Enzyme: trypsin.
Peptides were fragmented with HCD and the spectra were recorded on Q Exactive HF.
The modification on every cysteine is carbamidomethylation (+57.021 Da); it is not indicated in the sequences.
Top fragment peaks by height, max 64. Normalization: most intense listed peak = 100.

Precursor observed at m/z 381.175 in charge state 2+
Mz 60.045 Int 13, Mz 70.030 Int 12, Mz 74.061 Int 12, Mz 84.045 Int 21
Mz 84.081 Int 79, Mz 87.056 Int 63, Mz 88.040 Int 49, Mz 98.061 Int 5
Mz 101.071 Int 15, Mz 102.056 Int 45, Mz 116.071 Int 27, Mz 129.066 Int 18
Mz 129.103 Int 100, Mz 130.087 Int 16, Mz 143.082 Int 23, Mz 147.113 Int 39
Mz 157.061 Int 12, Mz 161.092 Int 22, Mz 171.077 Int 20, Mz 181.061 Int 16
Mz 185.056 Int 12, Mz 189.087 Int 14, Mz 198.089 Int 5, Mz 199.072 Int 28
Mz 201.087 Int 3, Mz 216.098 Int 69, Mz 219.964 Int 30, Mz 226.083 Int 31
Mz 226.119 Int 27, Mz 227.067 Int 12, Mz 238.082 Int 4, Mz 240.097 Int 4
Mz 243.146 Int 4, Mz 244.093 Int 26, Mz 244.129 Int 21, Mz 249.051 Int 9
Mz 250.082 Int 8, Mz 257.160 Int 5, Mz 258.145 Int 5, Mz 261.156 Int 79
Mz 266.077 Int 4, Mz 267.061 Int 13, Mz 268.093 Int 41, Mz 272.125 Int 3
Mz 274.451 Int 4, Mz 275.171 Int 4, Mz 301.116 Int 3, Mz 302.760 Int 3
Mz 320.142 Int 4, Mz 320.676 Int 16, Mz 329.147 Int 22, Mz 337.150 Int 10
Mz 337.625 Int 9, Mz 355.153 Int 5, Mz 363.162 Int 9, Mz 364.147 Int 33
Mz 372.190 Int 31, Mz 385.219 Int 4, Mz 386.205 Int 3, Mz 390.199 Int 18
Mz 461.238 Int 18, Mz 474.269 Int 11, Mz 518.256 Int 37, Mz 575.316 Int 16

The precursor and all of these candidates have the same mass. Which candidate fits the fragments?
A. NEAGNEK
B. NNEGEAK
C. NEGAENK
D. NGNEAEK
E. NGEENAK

C

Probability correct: 0.99
What each peak is: 129.103 [y1-H2O+] | 84.081 [K-NH3 immonium] | 261.156 [y2+] | 216.098 [a2+] | 87.056 [a1+] | 102.056 [E immonium] | 147.113 [y1+] | 518.256 [y5+] | 226.083 [b2-H2O+] | 372.190 [y3-H2O+] | 244.093 [b2+] | 84.045 [E-H2O immonium] | 244.129 [y2-NH3+] | 390.199 [y3+] | 461.238 [y4+] | 130.087 [y1-NH3+] | 227.067 [b2-NH3+] | 243.146 [y2-H2O+] | 301.116 [b3+]